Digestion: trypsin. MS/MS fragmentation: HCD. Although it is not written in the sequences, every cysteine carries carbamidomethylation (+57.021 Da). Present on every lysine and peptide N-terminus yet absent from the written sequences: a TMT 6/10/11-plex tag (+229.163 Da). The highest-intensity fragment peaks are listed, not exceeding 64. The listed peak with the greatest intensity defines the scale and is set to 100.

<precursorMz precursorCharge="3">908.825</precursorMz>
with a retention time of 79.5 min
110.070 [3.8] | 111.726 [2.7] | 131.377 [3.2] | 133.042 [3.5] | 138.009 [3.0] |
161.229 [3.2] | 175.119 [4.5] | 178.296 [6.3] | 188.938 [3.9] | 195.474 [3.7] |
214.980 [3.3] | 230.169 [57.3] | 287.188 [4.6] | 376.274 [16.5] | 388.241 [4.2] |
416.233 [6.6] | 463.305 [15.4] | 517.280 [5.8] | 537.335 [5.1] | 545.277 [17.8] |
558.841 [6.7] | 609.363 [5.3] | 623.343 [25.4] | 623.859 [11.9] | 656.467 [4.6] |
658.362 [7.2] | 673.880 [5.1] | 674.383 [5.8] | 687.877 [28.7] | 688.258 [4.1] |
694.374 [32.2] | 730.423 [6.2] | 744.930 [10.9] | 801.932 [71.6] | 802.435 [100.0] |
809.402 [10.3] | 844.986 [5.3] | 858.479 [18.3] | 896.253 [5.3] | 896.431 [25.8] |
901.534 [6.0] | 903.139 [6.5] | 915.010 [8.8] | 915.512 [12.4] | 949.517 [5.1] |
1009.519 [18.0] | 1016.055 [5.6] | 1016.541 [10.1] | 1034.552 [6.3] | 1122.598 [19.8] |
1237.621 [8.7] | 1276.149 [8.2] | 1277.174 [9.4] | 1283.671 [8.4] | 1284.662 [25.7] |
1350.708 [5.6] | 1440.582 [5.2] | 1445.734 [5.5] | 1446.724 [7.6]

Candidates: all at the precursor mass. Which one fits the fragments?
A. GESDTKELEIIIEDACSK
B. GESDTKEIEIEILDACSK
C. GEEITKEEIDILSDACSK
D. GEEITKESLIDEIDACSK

(C)

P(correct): 0.99
What each peak is: 376.27 is y(1); 463.31 is y(2); 623.34 is y(3); 694.37 is y(4); 809.40 is y(5); 896.43 is y(6); 1009.52 is y(7); 1122.60 is y(8); 1237.62 is y(9); 1350.71 is y(10); 287.19 is b(1); 416.23 is b(2); 545.28 is b(3); 658.36 is b(4); 558.84 is b(6)++; 687.88 is b(8)++; 801.93 is b(10)++; 858.48 is b(11)++; 915.01 is b(12)++; 1016.06 is b(14)++; 949.52 is b(13)-H2O++; 388.24 is a(2); 517.28 is a(3); 903.14 is p-NH3+++; 133.04 is Imm-C(cam); 230.17 is whole tag; 802.44 is b(10)++ M+1; 915.51 is b(12)++ M+1